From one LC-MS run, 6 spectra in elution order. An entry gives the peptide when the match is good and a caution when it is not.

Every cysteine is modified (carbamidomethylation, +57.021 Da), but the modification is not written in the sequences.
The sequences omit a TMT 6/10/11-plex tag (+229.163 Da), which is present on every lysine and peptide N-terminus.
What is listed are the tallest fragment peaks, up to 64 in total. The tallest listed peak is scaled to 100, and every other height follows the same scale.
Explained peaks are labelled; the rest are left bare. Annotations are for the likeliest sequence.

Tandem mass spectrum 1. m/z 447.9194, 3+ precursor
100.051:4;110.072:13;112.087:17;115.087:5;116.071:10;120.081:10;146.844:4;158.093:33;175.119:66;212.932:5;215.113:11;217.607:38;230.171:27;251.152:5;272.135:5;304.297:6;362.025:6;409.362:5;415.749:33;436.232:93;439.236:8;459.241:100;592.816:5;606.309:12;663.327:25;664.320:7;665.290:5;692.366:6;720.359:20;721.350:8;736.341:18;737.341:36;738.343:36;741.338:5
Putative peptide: none found
Precursor neutral mass: 1340.736 Da

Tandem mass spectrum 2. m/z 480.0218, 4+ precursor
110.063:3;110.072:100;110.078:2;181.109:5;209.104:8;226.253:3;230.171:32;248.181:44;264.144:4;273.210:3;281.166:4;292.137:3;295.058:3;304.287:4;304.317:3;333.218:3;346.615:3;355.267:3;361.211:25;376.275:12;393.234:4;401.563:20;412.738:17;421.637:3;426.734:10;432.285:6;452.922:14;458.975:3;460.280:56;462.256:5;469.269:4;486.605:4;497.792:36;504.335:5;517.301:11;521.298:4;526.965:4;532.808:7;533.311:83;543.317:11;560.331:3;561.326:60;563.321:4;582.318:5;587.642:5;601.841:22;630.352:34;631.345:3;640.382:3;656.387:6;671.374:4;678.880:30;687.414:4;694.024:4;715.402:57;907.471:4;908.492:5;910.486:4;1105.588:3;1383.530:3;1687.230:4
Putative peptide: none found
Precursor neutral mass: 1916.058 Da

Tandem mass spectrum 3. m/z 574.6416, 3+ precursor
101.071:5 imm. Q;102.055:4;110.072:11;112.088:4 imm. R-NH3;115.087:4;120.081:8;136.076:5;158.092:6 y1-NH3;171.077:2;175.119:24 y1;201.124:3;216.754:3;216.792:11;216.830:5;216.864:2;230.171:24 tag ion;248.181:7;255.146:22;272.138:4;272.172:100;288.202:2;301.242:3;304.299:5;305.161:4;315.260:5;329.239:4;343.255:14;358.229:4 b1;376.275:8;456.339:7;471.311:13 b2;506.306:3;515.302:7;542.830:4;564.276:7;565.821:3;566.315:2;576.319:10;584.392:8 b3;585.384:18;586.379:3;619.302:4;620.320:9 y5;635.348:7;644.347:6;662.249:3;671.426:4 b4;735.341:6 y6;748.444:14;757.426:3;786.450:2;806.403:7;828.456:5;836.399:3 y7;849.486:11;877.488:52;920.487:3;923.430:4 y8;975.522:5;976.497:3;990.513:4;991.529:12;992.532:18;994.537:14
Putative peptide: QILSQSTDSLNMR
Confidence: very likely, 90%
Modifications: only the fixed ones; Formula: C68[13C]4H125N20[15N]O25S; Precursor neutral mass: 1720.903 Da
Probably co-isolated: LLEYEPR (2+, m/z 574.83): y2 272.172, b2 456.339, y4 564.276, b3 585.384, b4 748.444, y6 806.403, b5 877.488

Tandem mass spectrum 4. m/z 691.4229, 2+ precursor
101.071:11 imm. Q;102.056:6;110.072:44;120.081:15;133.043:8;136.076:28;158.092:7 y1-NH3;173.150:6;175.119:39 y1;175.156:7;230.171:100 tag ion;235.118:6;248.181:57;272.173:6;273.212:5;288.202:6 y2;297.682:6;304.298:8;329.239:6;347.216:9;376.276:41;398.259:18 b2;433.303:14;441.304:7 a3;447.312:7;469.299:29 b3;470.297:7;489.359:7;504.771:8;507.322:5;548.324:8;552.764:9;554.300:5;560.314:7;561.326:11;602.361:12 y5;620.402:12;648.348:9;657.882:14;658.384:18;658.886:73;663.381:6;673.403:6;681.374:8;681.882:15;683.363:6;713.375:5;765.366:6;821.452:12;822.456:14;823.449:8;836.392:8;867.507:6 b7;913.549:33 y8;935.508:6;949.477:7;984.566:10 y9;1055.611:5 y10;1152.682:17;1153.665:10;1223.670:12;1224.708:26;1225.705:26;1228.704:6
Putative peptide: PAAPLTSVQIR
Confidence: very likely, 90%
Modifications: only the fixed ones; Formula: C59[13C]4H109N16[15N]O17; Precursor neutral mass: 1380.831 Da

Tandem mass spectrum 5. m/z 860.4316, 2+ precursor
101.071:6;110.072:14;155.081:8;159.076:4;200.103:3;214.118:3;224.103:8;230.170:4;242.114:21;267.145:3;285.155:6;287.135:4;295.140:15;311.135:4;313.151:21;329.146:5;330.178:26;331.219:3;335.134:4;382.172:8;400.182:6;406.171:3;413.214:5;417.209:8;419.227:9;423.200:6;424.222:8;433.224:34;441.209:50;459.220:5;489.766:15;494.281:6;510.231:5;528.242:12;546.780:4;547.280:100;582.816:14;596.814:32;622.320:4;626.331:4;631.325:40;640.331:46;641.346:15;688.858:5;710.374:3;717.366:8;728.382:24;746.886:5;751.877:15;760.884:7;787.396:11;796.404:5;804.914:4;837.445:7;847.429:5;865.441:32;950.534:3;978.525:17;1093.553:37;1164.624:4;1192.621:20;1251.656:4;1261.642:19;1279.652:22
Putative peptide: not identified
Precursor neutral mass: 1718.849 Da

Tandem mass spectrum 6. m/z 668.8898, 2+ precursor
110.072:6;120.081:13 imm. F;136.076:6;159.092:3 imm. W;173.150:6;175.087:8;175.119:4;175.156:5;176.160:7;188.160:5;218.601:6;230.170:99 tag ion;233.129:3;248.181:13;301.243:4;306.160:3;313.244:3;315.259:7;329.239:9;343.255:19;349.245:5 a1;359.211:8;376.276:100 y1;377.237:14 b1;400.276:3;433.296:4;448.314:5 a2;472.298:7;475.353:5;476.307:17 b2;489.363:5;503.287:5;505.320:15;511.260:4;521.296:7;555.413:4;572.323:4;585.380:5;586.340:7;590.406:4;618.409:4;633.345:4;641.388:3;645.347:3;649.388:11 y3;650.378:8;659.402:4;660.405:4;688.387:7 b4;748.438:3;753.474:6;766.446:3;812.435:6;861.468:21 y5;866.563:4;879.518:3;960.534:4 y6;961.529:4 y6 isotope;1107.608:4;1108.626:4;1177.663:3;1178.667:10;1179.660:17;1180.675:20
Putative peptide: FVPDSWK
Confidence: toss-up, 45%
Runners-up: something unlisted - toss-up, 55%
Precursor neutral mass: 1335.765 Da

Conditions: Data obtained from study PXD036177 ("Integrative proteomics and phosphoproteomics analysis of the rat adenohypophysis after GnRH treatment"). This one is from Rattus norvegicus. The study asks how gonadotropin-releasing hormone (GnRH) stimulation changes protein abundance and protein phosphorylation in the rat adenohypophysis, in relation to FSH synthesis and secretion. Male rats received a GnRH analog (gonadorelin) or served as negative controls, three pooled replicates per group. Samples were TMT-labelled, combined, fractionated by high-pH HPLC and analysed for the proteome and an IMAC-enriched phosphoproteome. Sample details: material: adenohypophysis; multiplexed conditions: negative control and GnRH (gonadorelin) treated. The digestion used trypsin. Acquired on Q Exactive HF with HCD.